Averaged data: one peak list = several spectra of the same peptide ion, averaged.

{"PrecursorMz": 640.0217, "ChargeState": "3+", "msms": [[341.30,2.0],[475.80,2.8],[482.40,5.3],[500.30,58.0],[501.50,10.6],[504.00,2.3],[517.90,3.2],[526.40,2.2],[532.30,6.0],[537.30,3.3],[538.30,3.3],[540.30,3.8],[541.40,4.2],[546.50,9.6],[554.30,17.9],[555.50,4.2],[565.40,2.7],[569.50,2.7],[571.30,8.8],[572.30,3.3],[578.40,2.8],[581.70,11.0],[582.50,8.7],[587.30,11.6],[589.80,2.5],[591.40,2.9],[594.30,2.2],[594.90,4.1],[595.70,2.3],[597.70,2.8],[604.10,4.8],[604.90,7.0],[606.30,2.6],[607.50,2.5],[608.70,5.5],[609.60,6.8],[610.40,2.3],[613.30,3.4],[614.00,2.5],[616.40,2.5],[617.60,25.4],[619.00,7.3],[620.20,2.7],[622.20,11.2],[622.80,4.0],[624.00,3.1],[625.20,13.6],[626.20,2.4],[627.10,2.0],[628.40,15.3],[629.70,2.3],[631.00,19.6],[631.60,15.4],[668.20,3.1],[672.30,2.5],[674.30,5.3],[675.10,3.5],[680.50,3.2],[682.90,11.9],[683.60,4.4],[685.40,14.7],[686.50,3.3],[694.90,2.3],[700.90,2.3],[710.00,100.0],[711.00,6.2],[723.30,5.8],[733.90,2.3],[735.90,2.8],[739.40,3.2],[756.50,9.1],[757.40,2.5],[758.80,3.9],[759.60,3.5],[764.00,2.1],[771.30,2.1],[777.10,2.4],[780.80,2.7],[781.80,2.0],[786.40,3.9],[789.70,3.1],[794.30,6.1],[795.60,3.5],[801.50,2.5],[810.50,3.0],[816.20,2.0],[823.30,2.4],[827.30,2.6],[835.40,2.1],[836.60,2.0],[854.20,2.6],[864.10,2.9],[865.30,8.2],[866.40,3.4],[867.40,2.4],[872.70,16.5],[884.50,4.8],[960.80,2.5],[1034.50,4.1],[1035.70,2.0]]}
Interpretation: LVQNVAPIGAAGAANAPEVR
Match confidence: confident
Chemical formula: C83H140N26O26
Explained intensity: 46%
Bond coverage: 9 of 19
Identified fragments:
| m/z | ion |
|---|---|
| 500.30 | y4 |
| 571.30 | y5 |
| 685.40 | y6 |
| 756.50 | y7 |
| 884.50 | y9 |
| 682.90 | y15(2+) |
| 341.30 | b3 |
| 554.30 | b5 |
| 1034.50 | b11 |
| 546.50 | b12(2+) |
| 581.70 | b13(2+) |
| 617.60 | b14(2+) |
| 710.00 | b16(2+) |
| 872.70 | b19(2+) |
| 572.30 | y5 iso1 |
| 686.50 | y6 iso1 |
| 757.40 | y7 iso1 |
| 1035.70 | b11 iso1 |

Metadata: Source species: Schizosaccharomyces pombe. Precursor fragmentation: CID. Fragments were measured at unit resolution, so match them within 0.5 m/z.